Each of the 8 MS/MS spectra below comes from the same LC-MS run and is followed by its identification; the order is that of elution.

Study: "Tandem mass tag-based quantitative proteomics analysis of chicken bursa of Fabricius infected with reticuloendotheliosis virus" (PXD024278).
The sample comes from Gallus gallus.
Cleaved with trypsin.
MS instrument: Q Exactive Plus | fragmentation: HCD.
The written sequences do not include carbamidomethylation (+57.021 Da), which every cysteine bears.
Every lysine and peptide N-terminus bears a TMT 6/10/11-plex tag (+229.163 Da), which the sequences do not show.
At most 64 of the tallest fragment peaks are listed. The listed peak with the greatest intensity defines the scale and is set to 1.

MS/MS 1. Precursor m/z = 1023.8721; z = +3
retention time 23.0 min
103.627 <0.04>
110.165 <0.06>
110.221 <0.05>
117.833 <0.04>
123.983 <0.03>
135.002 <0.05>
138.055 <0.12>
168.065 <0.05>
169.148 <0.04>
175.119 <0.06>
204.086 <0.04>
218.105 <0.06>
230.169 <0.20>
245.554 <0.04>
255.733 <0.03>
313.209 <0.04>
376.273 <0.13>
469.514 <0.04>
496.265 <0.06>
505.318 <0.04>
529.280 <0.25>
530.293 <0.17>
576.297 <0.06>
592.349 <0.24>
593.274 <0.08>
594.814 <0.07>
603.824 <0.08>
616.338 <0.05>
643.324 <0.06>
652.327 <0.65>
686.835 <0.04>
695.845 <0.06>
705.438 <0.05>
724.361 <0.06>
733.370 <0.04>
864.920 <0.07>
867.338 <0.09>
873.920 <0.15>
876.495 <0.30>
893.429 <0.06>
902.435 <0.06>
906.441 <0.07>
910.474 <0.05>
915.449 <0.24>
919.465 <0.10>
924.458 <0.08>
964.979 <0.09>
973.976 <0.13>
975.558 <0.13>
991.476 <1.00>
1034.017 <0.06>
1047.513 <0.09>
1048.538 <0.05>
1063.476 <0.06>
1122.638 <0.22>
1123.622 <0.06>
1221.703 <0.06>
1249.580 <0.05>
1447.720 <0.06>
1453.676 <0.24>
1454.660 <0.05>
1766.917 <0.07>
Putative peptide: NKENDEN[Deamidated]SGPTTTVFVGNISEK via the M+1 peak - 0.90
Molecular formula: C123[13C]12H217N30[15N]3O47
Assigned peaks: [(376.273, "y1"), (505.318, "y2"), (592.349, "y3"), (705.438, "y4"), (876.495, "y6"), (975.558, "y7"), (1122.638, "y8"), (1221.703, "y9"), (530.293, "b5++"), (594.814, "b6++"), (652.327, "b7++"), (695.845, "b8++"), (1447.720, "b9"), (724.361, "b9++"), (873.920, "b12++"), (924.458, "b13++"), (973.976, "b14++"), (1047.513, "b15++"), (643.324, "b7-H2O++"), (686.835, "b8-H2O++"), (864.920, "b12-H2O++"), (915.449, "b13-H2O++"), (964.979, "b14-H2O++"), (230.169, "tag ion")]

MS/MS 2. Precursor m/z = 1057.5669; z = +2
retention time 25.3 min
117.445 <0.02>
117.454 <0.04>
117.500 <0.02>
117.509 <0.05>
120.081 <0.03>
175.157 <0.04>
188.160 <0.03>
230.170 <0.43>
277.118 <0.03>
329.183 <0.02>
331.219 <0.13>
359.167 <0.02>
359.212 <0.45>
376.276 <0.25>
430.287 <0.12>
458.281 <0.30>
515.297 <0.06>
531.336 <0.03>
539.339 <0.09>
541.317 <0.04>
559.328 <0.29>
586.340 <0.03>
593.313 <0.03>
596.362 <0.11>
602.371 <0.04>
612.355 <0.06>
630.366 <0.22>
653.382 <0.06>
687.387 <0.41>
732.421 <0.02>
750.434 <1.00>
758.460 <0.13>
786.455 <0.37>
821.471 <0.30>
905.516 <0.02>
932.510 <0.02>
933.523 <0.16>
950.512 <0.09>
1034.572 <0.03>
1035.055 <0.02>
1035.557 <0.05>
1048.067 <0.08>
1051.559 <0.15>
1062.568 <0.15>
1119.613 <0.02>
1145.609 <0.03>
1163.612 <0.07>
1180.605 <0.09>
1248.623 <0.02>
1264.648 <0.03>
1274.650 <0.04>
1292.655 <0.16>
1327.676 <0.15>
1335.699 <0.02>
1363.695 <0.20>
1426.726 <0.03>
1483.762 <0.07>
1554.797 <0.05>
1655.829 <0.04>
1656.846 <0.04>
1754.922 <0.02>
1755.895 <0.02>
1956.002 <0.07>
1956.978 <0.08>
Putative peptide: EVTAGVFETEAPGGYK via the M+1 peak - 0.99
Molecular formula: C90[13C]8H151N19[15N]2O30
Assigned peaks: [(376.276, "y1"), (539.339, "y2"), (596.362, "y3"), (653.382, "y4"), (750.434, "y5"), (821.471, "y6"), (950.512, "y7"), (1051.559, "y8"), (1180.605, "y9"), (1327.676, "y10"), (1483.762, "y12"), (1554.797, "y13"), (1754.922, "y15"), (359.212, "b1"), (458.281, "b2"), (559.328, "b3"), (630.366, "b4"), (687.387, "b5"), (786.455, "b6"), (933.523, "b7"), (1062.568, "b8"), (1163.612, "b9"), (1292.655, "b10"), (1363.695, "b11"), (932.510, "y7-H2O"), (541.317, "b3-H2O"), (612.355, "b4-H2O"), (1145.609, "b9-H2O"), (1274.650, "b10-H2O"), (331.219, "a1"), (430.287, "a2"), (531.336, "a3"), (602.371, "a4"), (758.460, "a6"), (1034.572, "a8"), (1335.699, "a11"), (1048.067, "precursor-H2O++"), (277.118, "int. FE"), (329.183, "int. VTAG"), (120.081, "F immonium"), (230.170, "tag ion")]

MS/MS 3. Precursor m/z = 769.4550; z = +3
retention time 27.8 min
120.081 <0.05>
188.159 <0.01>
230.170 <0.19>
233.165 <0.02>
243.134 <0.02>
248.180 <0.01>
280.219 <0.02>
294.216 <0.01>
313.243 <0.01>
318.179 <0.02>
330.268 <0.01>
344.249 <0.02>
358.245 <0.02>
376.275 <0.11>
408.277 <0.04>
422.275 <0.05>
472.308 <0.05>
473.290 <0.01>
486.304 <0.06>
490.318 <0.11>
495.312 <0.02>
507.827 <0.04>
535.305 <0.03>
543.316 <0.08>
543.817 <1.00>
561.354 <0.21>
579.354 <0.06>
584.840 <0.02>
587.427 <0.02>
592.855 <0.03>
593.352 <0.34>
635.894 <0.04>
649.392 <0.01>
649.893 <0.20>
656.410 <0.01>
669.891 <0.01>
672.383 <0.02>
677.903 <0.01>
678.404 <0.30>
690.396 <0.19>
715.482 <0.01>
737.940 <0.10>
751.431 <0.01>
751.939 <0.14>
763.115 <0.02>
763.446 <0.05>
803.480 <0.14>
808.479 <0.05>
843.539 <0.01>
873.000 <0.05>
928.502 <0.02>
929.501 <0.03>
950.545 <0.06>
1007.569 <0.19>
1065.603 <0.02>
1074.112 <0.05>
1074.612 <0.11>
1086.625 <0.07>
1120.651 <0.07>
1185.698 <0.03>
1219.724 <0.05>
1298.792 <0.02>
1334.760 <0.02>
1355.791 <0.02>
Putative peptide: KQQQDVLGFLEANK via the M+1 peak - 0.99
Molecular formula: C95[13C]12H176N23[15N]3O29
Assigned peaks: [(376.275, "y1"), (490.318, "y2"), (561.354, "y3"), (690.396, "y4"), (803.480, "y5"), (950.545, "y6"), (1007.569, "y7"), (1120.651, "y8"), (1219.724, "y9"), (1334.760, "y10"), (587.427, "b1"), (294.216, "b1++"), (715.482, "b2"), (358.245, "b2++"), (843.539, "b3"), (422.275, "b3++"), (486.304, "b4++"), (1086.625, "b5"), (543.817, "b5++"), (1185.698, "b6"), (593.352, "b6++"), (649.893, "b7++"), (1355.791, "b8"), (678.404, "b8++"), (751.939, "b9++"), (808.479, "b10++"), (873.000, "b11++"), (472.308, "y2-H2O"), (473.290, "y2-NH3"), (672.383, "y4-H2O"), (535.305, "b5-NH3++"), (584.840, "b6-NH3++"), (669.891, "b8-NH3++"), (763.115, "precursor-H2O+++"), (763.446, "precursor-NH3+++"), (243.134, "int. LE"), (318.179, "int. LGF"), (120.081, "F immonium"), (230.170, "tag ion")]

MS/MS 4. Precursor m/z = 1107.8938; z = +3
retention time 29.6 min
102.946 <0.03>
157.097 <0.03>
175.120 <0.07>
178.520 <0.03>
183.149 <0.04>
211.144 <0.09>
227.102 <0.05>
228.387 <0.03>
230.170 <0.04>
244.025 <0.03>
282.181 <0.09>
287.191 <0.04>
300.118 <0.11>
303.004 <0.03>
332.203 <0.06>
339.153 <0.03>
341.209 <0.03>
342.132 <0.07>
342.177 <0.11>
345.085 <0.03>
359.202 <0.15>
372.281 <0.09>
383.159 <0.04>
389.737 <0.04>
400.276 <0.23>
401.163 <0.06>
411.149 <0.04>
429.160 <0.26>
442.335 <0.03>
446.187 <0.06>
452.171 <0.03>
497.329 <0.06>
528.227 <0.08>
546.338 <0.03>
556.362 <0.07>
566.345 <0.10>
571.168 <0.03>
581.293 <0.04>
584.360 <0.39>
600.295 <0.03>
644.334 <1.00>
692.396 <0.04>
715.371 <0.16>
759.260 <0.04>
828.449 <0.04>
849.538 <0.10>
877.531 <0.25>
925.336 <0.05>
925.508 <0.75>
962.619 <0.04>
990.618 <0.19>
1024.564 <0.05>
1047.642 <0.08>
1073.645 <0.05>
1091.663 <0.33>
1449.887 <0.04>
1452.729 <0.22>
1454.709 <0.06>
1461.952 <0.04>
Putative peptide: GLPSPPVLTPEDSCSTPSDEVPLAPSTPSR via the M+2 peak - 0.99
Molecular formula: C140[13C]4H232N35[15N]O51S
Assigned peaks: [(175.120, "y1"), (359.202, "y3"), (644.334, "y6"), (715.371, "y7"), (828.449, "y8"), (925.508, "y9"), (1024.564, "y10"), (1452.729, "y14"), (287.191, "b1"), (400.276, "b2"), (497.329, "b3"), (584.360, "b4"), (877.531, "b7"), (990.618, "b8"), (1091.663, "b9"), (342.177, "y3-NH3"), (566.345, "b4-H2O"), (1073.645, "b9-H2O"), (372.281, "a2"), (556.362, "a4"), (849.538, "a7"), (962.619, "a8"), (183.149, "int. LP-CO"), (211.144, "int. LP"), (227.102, "int. PE"), (282.181, "int. PLA"), (300.118, "int. PSD"), (401.163, "int. TPSD"), (429.160, "int. PEDS"), (528.227, "int. PSDEV"), (230.170, "tag ion")]

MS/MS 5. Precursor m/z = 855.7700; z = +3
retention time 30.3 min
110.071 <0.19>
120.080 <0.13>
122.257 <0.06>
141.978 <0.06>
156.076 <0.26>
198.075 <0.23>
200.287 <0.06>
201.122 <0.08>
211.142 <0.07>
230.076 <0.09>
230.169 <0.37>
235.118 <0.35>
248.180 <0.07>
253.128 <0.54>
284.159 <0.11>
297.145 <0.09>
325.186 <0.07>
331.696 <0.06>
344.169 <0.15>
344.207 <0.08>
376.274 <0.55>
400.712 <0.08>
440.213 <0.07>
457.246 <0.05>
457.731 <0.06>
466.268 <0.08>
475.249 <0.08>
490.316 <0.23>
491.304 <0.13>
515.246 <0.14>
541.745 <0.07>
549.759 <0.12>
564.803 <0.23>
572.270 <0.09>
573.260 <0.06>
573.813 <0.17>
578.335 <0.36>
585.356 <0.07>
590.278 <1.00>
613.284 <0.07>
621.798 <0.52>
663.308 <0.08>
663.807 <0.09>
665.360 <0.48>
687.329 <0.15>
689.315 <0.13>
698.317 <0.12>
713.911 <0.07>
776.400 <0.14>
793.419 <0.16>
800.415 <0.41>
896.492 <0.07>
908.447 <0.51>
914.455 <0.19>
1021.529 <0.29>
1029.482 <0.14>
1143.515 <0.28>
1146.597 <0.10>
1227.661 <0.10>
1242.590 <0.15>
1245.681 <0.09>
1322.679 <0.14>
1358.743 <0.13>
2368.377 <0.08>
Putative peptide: NMDPLNDNVTSLLN[Deamidated]QSSDK via the M+1 peak - 0.90
Molecular formula: C101[13C]8H180N26[15N]2O40S
Assigned peaks: [(376.274, "y1"), (491.304, "y2"), (578.335, "y3"), (665.360, "y4"), (793.419, "y5"), (908.447, "y6"), (1021.529, "y7"), (1322.679, "y10"), (344.207, "b1"), (475.249, "b2"), (590.278, "b3"), (687.329, "b4"), (800.415, "b5"), (914.455, "b6"), (1029.482, "b7"), (1143.515, "b8"), (1242.590, "b9"), (776.400, "y5-NH3"), (457.246, "b2-H2O"), (572.270, "b3-H2O"), (573.260, "b3-NH3"), (201.122, "int. VT"), (211.142, "int. PL"), (230.076, "int. ND"), (325.186, "int. PLN"), (440.213, "int. DPLN"), (230.169, "tag ion")]

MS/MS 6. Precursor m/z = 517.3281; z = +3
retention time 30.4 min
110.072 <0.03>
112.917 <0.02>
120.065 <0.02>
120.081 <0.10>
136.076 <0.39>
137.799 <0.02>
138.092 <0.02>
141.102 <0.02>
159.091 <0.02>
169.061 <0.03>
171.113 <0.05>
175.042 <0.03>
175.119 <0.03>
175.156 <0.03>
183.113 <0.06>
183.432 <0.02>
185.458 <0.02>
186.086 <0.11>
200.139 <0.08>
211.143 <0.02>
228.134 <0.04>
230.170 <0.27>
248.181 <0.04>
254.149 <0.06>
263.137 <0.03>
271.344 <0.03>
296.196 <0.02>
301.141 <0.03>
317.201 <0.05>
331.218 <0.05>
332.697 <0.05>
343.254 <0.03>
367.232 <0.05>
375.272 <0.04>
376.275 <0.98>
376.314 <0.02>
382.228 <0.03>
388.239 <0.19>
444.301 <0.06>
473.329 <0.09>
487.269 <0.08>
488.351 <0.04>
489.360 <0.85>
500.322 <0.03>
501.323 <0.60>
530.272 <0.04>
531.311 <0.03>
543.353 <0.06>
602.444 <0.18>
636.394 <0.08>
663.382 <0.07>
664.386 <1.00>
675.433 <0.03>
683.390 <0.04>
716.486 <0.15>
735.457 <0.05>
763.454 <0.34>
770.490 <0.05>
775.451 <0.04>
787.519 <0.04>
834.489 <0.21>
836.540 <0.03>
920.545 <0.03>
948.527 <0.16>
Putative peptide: SALYVANLIK - 0.99
Molecular formula: C67[13C]8H126N14[15N]2O18
Cleavage: one end was not made by the enzyme
Assigned peaks: [(376.275, "y1"), (489.360, "y2"), (602.444, "y3"), (716.486, "y4"), (787.519, "y5"), (317.201, "b1"), (388.239, "b2"), (501.323, "b3"), (664.386, "b4"), (763.454, "b5"), (834.489, "b6"), (948.527, "b7"), (770.490, "y5-NH3"), (473.329, "a3"), (636.394, "a4"), (735.457, "a5"), (920.545, "a7"), (171.113, "int. VA"), (186.086, "int. AN"), (200.139, "int. NL-CO"), (228.134, "int. NL"), (263.137, "int. YV"), (136.076, "Y immonium"), (230.170, "tag ion")]

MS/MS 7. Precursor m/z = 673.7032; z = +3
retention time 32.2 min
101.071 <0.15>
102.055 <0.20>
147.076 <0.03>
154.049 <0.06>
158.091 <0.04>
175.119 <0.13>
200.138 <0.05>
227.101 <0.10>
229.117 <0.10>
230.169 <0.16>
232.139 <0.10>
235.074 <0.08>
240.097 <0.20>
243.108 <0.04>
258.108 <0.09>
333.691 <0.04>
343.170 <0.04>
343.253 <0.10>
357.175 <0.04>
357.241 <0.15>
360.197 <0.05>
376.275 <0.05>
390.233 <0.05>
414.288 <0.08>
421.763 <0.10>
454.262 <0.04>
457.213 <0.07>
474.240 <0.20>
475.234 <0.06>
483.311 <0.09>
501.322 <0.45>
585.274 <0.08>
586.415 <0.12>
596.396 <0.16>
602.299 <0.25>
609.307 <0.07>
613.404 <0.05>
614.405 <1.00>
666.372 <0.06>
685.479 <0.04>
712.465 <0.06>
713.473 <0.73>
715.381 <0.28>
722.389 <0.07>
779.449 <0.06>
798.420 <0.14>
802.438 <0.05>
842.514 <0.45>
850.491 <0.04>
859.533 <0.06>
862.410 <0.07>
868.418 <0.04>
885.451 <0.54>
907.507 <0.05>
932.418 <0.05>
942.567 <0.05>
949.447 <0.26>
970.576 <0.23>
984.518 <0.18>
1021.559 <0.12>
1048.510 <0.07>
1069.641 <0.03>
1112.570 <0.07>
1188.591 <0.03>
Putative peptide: LASIVEQVSM[Oxidation]LQNQGR via the M+1 peak - 0.99
Molecular formula: C82[13C]4H149N24[15N]O28S
Assigned peaks: [(175.119, "y1"), (232.139, "y2"), (360.197, "y3"), (474.240, "y4"), (602.299, "y5"), (715.381, "y6"), (862.410, "y7"), (949.447, "y8"), (1048.510, "y9"), (343.253, "b1"), (414.288, "b2"), (501.322, "b3"), (614.405, "b4"), (713.473, "b5"), (842.514, "b6"), (970.576, "b7"), (1069.641, "b8"), (158.091, "y1-NH3"), (343.170, "y3-NH3"), (457.213, "y4-NH3"), (585.274, "y5-NH3"), (798.420, "y7-CH4SO"), (885.451, "y8-CH4SO"), (932.418, "y8-NH3"), (984.518, "y9-CH4SO"), (1112.570, "y10-CH4SO"), (483.311, "b3-H2O"), (596.396, "b4-H2O"), (685.479, "a5"), (229.117, "int. VE"), (235.074, "int. SM[Oxidation]"), (240.097, "int. EQ-H2O"), (243.108, "int. QN"), (258.108, "int. EQ"), (357.175, "int. VEQ"), (101.071, "Q immonium"), (102.055, "E immonium"), (230.169, "tag ion")]

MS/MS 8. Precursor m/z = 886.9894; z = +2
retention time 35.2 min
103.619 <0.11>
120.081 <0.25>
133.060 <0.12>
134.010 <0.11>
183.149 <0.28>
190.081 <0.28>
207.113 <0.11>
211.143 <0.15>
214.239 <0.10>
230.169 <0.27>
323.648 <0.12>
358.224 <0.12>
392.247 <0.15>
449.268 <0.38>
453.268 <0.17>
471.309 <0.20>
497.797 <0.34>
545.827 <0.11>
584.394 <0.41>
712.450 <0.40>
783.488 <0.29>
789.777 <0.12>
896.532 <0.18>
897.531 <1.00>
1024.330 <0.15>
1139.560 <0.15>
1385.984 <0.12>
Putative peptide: QLLQANPILESFGN - 0.99
Molecular formula: C77[13C]4H130N19[15N]O24
Cleavage: one end was not made by the enzyme
Assigned peaks: [(133.060, "y1"), (190.081, "y2"), (358.224, "b1"), (471.309, "b2"), (584.394, "b3"), (712.450, "b4"), (783.488, "b5"), (897.531, "b6"), (183.149, "int. PI-CO"), (211.143, "int. PI"), (453.268, "int. PILE"), (120.081, "F immonium"), (230.169, "tag ion")]